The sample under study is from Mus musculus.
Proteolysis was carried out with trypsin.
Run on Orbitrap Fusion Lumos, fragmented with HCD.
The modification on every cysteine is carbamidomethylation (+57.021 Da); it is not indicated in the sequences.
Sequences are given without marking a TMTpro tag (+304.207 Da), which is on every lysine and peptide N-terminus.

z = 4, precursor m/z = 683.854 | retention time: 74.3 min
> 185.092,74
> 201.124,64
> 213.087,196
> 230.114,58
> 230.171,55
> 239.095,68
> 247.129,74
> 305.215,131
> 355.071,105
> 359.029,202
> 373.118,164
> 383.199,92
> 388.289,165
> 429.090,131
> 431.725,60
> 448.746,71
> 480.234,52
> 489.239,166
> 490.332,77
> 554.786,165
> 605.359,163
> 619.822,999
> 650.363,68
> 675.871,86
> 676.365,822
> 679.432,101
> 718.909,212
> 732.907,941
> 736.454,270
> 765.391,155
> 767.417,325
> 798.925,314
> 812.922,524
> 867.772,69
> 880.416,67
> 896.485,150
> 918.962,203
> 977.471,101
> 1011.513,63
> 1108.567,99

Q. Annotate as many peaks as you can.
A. internal PD-CO at 185.092; internal PD at 213.087; y(2) at 247.129; cleaved tag at 305.215; internal CPD at 373.118; y(5)++ at 448.746; internal GK at 490.332; y(7)++ at 554.786; internal GKD at 605.359; b(8)++ at 619.822; internal CGK at 650.363; b(9)++ at 676.365; y(3) at 679.432; b(10)++ at 732.907; y(4) at 736.454; internal DCGK at 765.391; b(11)++ at 812.922; b(17)+++ at 867.772; y(5) at 896.485; b(13)++ at 918.962; internal PDCGKD at 977.471; y(6) at 1011.513; y(7) at 1108.567

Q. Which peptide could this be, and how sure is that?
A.
- GFLTERDDILCPDCGKDI (confidence 0.99)

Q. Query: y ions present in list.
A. y2, y3, y4, y5, y6 and y7.

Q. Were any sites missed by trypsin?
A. 2, C-terminal to R6 and K16.